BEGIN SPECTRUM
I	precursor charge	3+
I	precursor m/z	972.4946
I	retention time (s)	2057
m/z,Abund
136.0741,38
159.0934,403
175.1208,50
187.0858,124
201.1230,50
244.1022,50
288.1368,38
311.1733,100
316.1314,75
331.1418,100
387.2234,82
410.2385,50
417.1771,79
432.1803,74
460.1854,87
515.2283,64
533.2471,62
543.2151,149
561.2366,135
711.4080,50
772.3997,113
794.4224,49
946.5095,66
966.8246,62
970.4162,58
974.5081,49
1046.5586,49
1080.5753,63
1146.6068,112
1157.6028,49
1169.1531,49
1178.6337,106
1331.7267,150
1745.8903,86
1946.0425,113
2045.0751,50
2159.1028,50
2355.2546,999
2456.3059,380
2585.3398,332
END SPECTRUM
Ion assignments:
175.1208	y1
946.5095	y8
1146.6068	y10
1331.7267	y12
772.3997	y14^2
1745.8903	y16
1946.0425	y18
2045.0751	y19
2159.1028	y20
2355.2546	y22
2456.3059	y23
2585.3398	y24
331.1418	b3
460.1854	b4
561.2366	b5
543.2151	b5-18
966.8246	precursor-17^3
201.1230	int. SL
288.1368	int. WE-28
311.1733	int. PVN
316.1314	int. WE
410.2385	int. PVNV
417.1771	int. WET
159.0934	imm. W
Peptide candidates:
#1 SGWETPVNVSLTTPDGKTVTNQVSLER (prob. 0.90)
PTMs: none | Chemical formula: C125H203N35O45 | Monoisotopic mass: 2914.4672 Da | Precursor error: -1.8 ppm | Matched intensity: 79% | Cleavages seen: 12 of 26 | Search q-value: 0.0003 | Species: Cucumis melo | Measured neutral mass: 2914.462 Da

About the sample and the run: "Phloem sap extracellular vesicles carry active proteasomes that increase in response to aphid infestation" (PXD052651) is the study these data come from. The material is from Cucumis melo var. momordica. Phloem sap EVs purified, processed by automated SP3 on carboxylate magnetic beads, trypsin digested; nanoLC C18 60 min gradient on TripleTOF 6600plus, data-dependent acquisition. Sample details: material: phloem sap extracellular vesicles. Enzyme used for proteolysis: trypsin. Tandem mass spectra were obtained on TripleTOF 5600.